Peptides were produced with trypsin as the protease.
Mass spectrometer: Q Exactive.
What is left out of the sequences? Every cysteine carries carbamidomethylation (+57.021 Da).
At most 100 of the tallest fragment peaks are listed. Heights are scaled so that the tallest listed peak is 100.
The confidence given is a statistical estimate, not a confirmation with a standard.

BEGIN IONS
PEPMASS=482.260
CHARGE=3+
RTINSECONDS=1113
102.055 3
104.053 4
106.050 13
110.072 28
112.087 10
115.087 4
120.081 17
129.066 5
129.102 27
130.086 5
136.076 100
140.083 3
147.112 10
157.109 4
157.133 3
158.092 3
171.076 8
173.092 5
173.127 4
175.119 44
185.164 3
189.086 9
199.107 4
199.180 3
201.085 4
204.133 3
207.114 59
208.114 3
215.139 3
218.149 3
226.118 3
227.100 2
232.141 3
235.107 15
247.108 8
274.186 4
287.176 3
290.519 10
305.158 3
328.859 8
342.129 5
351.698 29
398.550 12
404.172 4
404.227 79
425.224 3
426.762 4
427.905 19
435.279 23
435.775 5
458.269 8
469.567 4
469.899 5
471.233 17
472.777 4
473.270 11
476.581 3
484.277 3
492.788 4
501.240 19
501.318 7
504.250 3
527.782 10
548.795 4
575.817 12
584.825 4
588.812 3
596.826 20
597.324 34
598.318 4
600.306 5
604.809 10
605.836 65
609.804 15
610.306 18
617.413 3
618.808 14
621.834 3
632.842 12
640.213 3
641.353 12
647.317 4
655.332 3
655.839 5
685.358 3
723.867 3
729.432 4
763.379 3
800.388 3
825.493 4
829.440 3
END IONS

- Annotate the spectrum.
  - 175.119: y1
- 274.186: y2
- 458.269: y4
- 435.279: y7++
- 492.788: y8++
- 605.836: y10++
- 404.227: y10+++
- 641.353: y11++
- 427.905: y11+++
- 235.107: b2
- 157.109: y1-H2O
- 158.092: y1-NH3
- 426.762: y7-NH3++
- 484.277: y8-NH3++
- 548.795: y9-NH3++
- 596.826: y10-H2O++
- 597.324: y10-NH3++
- 632.842: y11-NH3++
- 207.114: a2
- 476.581: parent-NH3+++
- 199.107: internal PE-CO
- 227.100: internal PE
- 342.129: internal PED
- 102.055: E immonium
- 112.087: R-NH3 immonium
- 136.076: Y immonium

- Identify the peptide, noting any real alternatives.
  YAPEDVRRPSVR [0.99]